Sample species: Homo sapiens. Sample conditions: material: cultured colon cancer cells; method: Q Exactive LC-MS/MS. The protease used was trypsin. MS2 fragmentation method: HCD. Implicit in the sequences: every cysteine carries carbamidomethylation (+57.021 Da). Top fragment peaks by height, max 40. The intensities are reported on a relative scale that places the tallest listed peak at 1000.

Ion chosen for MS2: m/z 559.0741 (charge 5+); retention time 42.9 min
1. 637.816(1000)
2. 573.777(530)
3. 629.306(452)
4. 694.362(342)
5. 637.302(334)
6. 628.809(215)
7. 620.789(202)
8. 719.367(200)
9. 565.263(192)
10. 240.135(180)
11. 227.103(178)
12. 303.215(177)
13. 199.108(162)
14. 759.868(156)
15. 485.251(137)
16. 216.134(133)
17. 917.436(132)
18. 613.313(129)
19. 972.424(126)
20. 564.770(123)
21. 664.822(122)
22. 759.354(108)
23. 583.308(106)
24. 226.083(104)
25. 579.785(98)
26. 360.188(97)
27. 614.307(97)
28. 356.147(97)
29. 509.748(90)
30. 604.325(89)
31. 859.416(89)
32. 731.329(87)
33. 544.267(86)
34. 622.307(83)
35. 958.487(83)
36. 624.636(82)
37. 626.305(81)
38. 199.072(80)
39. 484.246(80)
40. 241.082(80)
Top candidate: SKEEQEKVEADMIQQREEWDRK
Reliability: secure
Chemical formula: C116H187N35O43S; Precursor error: +3.5 ppm; Intensity explained: 67%; Neutral mass: 2790.334 Da
Fragment assignments: 637.82 = y9 2+, 573.78 = y8 2+, 629.31 = y9-NH3 2+, 694.36 = y10 2+, 637.30 = b11 2+, 628.81 = y9-H2O 2+, 565.26 = y8-NH3 2+, 303.22 = y2, 199.11 = b2-NH3, 759.87 = y11 2+, 216.13 = b2, 917.44 = y14 2+, 564.77 = y8-H2O 2+, 759.35 = b13 2+, 579.79 = b10 2+, 509.75 = y7 2+, 604.33 = y4, 859.42 = b7, 731.33 = b6, 544.27 = b9 2+, 958.49 = b8